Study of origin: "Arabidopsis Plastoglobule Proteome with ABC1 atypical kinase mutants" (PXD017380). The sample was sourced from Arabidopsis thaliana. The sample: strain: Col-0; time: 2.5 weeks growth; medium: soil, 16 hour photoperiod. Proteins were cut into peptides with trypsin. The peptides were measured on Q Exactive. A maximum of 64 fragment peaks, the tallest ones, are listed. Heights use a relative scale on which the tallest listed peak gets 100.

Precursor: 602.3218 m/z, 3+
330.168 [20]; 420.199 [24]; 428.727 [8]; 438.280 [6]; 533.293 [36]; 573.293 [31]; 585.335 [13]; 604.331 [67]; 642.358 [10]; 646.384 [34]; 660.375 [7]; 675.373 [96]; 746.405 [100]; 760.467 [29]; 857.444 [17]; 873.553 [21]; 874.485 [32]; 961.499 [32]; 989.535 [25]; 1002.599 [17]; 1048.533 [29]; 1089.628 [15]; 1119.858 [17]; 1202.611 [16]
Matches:
1) AGILTFGPSSQAAALEGSK (prob. 90%)
Mods: none; Chemical formula: C79H129N21O27; Precursor error: +3.8 ppm; Share of listed intensity explained: 67%; Bonds covered: 8 of 18; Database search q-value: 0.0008; Residues whose order the peaks leave open: A1-F6, S10-Q11, L15-K19
Identified fragments: 428.727 y9-18(2+), 438.280 b5-18, 533.293 y5, 573.293 y12(2+), 585.335 b6-18, 604.331 y6, 642.358 b7-18, 660.375 b7, 675.373 y7, 746.405 y8, 857.444 y9-17, 961.499 y10, 1048.533 y11, 1202.611 y13